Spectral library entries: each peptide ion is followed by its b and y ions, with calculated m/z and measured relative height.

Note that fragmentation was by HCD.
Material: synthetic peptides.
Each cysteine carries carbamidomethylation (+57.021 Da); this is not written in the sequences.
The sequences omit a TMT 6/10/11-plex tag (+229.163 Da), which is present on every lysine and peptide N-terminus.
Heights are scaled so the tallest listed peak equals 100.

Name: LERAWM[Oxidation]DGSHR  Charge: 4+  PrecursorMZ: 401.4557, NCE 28
-----
(156.593,32) [y2++]
(175.119,32) [y1]
(200.109,23) [y3++]
(228.619,100) [y4++]
(286.133,7) [y5++]
(312.178,60) [y2]
(314.703,13) [b3++]
(343.254,5) [b1]
(350.221,13) [b4++]
(359.650,2) [y6++]
(377.842,2) [y9+++]
(399.210,54) [y3]
(443.261,60) [b5++]
(452.690,1) [y7++]
(456.231,41) [y4]
(472.297,6) [b2]
(476.901,2) [b10+++]
(516.779,28) [b6++]
(571.258,21) [y5]
(574.292,50) [b7++]
(602.803,12) [b8++]
(630.781,2) [y10++]
(646.319,4) [b9++]
(718.294,1) [y6]
-----

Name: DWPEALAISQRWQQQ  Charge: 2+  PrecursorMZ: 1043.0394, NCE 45
-----
(147.076,4) [y1]
(275.135,2) [y2]
(345.197,100) [b1]
(531.276,15) [b2]
(628.329,2) [b3]
(729.378,4) [y12++]
(745.374,2) [y5]
(757.372,11) [b4]
(828.409,11) [b5]
(941.493,6) [b6]
(960.465,2) [y7]
(1012.530,5) [b7]
(1125.614,1) [b8]
(1144.586,3) [y9]
(1328.707,1) [y11]
(1554.802,3) [y13]
(1740.882,2) [y14]
-----

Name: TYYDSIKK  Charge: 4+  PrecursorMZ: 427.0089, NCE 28
-----
(367.270,34) [y2++]
(376.276,16) [y1]
(423.812,19) [y3++]
(467.328,100) [y4++]
(494.281,90) [b2]
(524.842,80) [y5++]
(606.374,46) [y6++]
(657.345,2) [b3]
(772.371,1) [b4]
-----

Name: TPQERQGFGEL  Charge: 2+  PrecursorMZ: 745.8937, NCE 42
-----
(132.102,11) [y1]
(261.145,1) [y2]
(318.166,2) [y3]
(331.218,100) [b1]
(421.240,17) [b5++]
(428.271,1) [b2]
(485.269,3) [b6++]
(513.780,2) [b7++]
(556.329,28) [b3]
(615.825,4) [b9++]
(650.314,4) [y6]
(680.346,7) [b10++]
(685.372,23) [b4]
(806.416,21) [y7]
(841.473,3) [b5]
(935.458,6) [y8]
(1063.517,4) [y9]
(1160.569,51) [y10]
-----

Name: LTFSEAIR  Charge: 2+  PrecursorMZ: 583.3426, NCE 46
-----
(175.119,100) [y1]
(288.203,9) [y2]
(343.254,35) [b1]
(359.240,30) [y3]
(444.302,39) [b2]
(488.283,5) [y4]
(575.315,7) [y5]
(591.370,29) [b3]
(678.402,36) [b4]
(722.383,6) [y6]
(807.445,38) [b5]
(823.431,10) [y7]
(878.482,8) [b6]
-----

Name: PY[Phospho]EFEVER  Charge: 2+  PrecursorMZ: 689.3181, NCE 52
-----
(175.119,100) [y1]
(304.162,13) [y2]
(327.223,3) [b1]
(403.230,19) [y3]
(532.273,3) [y4]
(570.253,22) [b2]
(679.341,7) [y5]
(699.295,36) [b3]
(808.384,2) [y6]
(846.364,8) [b4]
(975.406,2) [b5]
-----

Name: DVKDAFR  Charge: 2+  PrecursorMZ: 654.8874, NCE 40
-----
(175.119,69) [y1]
(322.187,6) [y2]
(345.197,27) [b1]
(393.224,100) [y3]
(444.266,9) [b2]
(458.779,31) [b4++]
(482.793,35) [y6++]
(494.297,11) [b5++]
(508.251,6) [y4]
(567.832,5) [b6++]
(801.523,5) [b3]
(865.509,7) [y5]
(916.550,42) [b4]
(964.578,24) [y6]
-----

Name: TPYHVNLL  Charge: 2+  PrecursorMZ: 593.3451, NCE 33
-----
(245.186,3) [y2]
(331.218,4) [b1]
(359.229,2) [y3]
(364.700,68) [b4++]
(414.234,26) [b5++]
(471.256,100) [b6++]
(527.798,26) [b7++]
(591.334,28) [b3]
(595.356,1) [y5]
(728.393,17) [b4]
(827.461,7) [b5]
-----

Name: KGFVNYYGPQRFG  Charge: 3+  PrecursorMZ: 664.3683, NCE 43
-----
(223.108,10) [y2]
(294.218,12) [b1++]
(302.664,4) [y5++]
(322.728,31) [b2++]
(379.209,10) [y3]
(396.263,63) [b3++]
(445.797,29) [b4++]
(502.818,100) [b5++]
(507.267,5) [y4]
(584.350,28) [b6++]
(587.428,9) [b1]
(604.320,12) [y5]
(644.450,5) [b2]
(661.342,30) [y6]
(665.882,6) [b7++]
(694.392,10) [b8++]
(791.518,8) [b3]
(806.948,1) [b10++]
(824.405,17) [y7]
(890.586,4) [b4]
(987.468,7) [y8]
(1004.629,9) [b5]
(1101.511,10) [y9]
(1167.693,2) [b6]
(1200.580,3) [y10]
(1347.648,1) [y11]
(1404.670,4) [y12]
-----

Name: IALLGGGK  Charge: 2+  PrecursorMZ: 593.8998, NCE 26
-----
(343.254,57) [b1]
(376.276,7) [y1]
(414.291,37) [b2]
(433.297,7) [y2]
(490.319,20) [y3]
(527.375,59) [b3]
(547.340,100) [y4]
(640.460,80) [b4]
(660.424,56) [y5]
(697.481,16) [b5]
(754.502,7) [b6]
(773.508,33) [y6]
(811.524,4) [b7]
(844.545,53) [y7]
-----

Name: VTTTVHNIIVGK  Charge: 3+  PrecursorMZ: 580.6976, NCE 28
-----
(376.276,3) [y1]
(433.297,37) [y2]
(434.758,32) [b6++]
(491.780,100) [b7++]
(505.321,9) [y7++]
(532.366,60) [y3]
(548.322,97) [b8++]
(604.864,45) [b9++]
(632.382,5) [b4]
(645.450,53) [y4]
(654.398,16) [b10++]
(682.909,1) [b11++]
(731.450,18) [b5]
(758.534,13) [y5]
(868.509,3) [b6]
(872.577,11) [y6]
-----

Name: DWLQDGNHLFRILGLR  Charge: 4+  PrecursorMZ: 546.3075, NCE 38
-----
(175.119,29) [y1]
(345.197,48) [b1]
(375.573,15) [y9+++]
(413.588,5) [y10+++]
(432.595,7) [y11+++]
(437.785,18) [y7++]
(458.309,7) [y4]
(494.327,35) [y8++]
(531.276,100) [b2]
(562.856,24) [y9++]
(571.393,7) [y5]
(619.878,13) [y10++]
(644.361,47) [b3]
(648.388,77) [y11++]
(705.902,64) [y12++]
(769.931,31) [y13++]
(772.419,8) [b4]
(887.446,7) [b5]
-----